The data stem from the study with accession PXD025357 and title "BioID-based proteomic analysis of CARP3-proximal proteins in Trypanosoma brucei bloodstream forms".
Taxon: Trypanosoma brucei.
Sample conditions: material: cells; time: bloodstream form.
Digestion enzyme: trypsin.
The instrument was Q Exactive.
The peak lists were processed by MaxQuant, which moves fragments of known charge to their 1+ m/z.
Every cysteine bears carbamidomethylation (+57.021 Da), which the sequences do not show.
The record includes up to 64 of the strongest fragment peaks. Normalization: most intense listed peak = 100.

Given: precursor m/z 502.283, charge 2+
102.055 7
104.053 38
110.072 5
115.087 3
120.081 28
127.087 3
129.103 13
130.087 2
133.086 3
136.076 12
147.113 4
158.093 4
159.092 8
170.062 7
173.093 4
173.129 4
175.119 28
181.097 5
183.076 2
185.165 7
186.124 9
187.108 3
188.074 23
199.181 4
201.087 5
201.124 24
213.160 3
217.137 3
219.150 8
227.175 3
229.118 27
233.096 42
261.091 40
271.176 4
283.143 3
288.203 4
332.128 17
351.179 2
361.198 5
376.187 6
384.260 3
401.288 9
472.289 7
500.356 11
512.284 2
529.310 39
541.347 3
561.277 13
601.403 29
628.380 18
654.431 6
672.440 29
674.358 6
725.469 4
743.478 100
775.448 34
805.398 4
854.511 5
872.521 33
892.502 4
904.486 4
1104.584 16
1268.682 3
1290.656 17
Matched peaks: immonium E (102.055) | immonium M (104.053) | y1-NH3 (158.093) | int. AT (173.093) | int. TV-CO (173.129) | y1 (175.119) | int. EA-H2O (183.076) | int. VL-CO (185.165) | int. LL-CO (199.181) | int. EA (201.087) | int. TV (201.124) | int. VL (213.160) | int. LL (227.175) | a2 (233.096) | b2 (261.091) | y2-NH3 (271.176) | y2 (288.203) | b3 (332.128) | y3-NH3 (384.260) | y3 (401.288) | y4 (500.356) | y5 (601.403) | y6-H2O (654.431) | y6 (672.440) | y7-H2O (725.469) | y7 (743.478) | y8-H2O (854.511) | y8 (872.521)
Peptide: MEAATVLLR
Match probability: 0.99
Modifications: none
Calculated mass: 1002.5532 Da
Bond coverage: 8 of 8
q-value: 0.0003
Species: Trypanosoma brucei
Residues whose order the peaks leave open: none